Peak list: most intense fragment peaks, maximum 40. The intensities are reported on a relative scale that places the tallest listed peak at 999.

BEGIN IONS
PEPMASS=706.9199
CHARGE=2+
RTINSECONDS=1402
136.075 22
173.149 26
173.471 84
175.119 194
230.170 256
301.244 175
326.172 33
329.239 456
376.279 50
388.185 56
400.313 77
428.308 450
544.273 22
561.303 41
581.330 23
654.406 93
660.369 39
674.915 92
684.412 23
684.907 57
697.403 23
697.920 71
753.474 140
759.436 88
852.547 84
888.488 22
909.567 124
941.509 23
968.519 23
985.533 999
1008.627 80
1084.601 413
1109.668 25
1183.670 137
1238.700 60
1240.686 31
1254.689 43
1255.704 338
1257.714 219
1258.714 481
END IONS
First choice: [TMT6plex]-VVPEVVGVTER
Estimated probability: 99%
PTMs: a TMT 6/10/11-plex tag on the N-terminus | Monoisotopic mass: 1411.8238 Da | Mass error: +1.0 ppm | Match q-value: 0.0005 | Measured neutral mass: 1411.825 Da | Order taken from the database: none
Peaks accounted for:
- y1, 175.119
- whole tag, 230.170
- a1, 301.244
- int(VPE), 326.172
- b1, 329.239
- y3-NH3, 388.185
- a2, 400.313
- b2, 428.308
- y5-NH3, 544.273
- y5, 561.303
- int(PEVVGV), 581.330
- b4, 654.406
- y6, 660.369
- precursor-H2O^2, 697.920
- b5, 753.474
- y7, 759.436
- b6, 852.547
- y8, 888.488
- b7, 909.567
- y9-NH3, 968.519
- y9, 985.533
- b8, 1008.627
- y10, 1084.601
- b9, 1109.668
- b10, 1238.700

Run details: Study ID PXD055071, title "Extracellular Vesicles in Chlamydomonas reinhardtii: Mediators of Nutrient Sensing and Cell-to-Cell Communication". Sample organism: Chlamydomonas reinhardtii. Conditions of this sample: material: extracellular vesicles from culture medium. Protease: trypsin. Fragment spectra were generated by HCD and measured on Orbitrap Fusion.